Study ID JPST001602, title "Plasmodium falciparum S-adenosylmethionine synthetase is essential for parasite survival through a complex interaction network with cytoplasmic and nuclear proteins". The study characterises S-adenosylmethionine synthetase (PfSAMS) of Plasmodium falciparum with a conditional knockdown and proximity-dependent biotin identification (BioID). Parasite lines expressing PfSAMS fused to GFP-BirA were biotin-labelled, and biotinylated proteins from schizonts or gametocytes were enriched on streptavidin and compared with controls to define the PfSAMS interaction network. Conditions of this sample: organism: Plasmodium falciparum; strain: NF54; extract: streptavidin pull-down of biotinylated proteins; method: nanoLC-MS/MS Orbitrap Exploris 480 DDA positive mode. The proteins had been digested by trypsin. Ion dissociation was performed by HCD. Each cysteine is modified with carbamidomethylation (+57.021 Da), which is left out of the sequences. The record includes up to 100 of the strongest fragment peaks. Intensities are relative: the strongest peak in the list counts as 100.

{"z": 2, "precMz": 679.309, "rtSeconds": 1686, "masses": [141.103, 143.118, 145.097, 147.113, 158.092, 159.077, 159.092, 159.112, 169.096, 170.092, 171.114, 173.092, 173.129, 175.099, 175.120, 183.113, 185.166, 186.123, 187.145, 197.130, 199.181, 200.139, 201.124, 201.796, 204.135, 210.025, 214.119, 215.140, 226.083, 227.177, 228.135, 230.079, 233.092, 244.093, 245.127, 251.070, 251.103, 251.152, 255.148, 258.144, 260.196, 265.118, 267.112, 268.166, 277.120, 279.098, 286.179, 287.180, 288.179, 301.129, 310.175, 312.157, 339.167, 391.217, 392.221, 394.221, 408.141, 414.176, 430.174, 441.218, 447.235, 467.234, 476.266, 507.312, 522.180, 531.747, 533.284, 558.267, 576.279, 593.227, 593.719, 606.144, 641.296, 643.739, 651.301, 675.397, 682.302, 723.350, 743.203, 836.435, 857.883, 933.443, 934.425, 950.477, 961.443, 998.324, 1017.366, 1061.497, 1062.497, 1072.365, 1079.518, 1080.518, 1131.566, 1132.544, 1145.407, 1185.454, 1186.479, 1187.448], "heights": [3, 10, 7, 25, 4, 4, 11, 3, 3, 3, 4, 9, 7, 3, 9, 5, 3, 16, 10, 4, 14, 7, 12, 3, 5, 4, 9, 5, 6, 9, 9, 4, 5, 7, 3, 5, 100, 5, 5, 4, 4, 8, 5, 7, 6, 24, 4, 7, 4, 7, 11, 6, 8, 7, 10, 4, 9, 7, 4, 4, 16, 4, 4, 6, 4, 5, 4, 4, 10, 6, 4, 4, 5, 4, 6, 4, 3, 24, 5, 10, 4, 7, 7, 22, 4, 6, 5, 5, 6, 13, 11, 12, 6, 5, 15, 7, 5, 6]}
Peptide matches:
#1 DYENLFEHYK - very strong, 99%
Mods: none; Molecular formula: C63H84N14O20; Matched intensity: 41%; Measured neutral mass: 1356.603 Da
Ions assigned: 251.103 = a2, 147.113 = y1, 279.098 = b2, 723.350 = y5, 950.477 = y7, 447.235 = y3, 1080.518 = y8 iso1, 310.175 = y2, 1079.518 = y8, 576.279 = y4, 836.435 = y6, 408.141 = b3, 414.176 = internal FEH, 933.443 = y7-NH3, 1062.497 = y8-NH3, 1061.497 = y8-H2O, 531.747 = y8-NH3++, 430.174 = internal EHY, 467.234 = y7-NH3++, 558.267 = y4-H2O, 522.180 = b4